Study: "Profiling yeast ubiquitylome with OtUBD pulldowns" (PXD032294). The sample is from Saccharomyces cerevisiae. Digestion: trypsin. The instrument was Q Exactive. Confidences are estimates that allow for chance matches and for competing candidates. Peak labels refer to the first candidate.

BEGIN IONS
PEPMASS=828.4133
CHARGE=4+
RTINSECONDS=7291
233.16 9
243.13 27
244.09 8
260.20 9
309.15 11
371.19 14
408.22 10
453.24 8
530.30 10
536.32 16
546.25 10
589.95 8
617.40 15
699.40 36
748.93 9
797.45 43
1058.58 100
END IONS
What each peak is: 260.20 is y2+ +LK; 617.40 is y5+ +PIF; 1058.58 is y9+; 748.93 is y13++; 797.45 is y14++ +P; 243.13 is b2+ +IE; 371.19 is b3+ +Q; 244.09 is internal QD; 309.15 is internal PPN; 408.22 is internal PPNV; 536.32 is internal PPNVK
Match: IEQFM[Oxidation]EEM[Oxidation]YQDKLPPNVKPNETPIFLK (0.90)
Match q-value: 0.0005; Protein: Squalene synthase ERG9 (ERG9, P29704); Residues: 373-399; Neutral mass: 3309.624 Da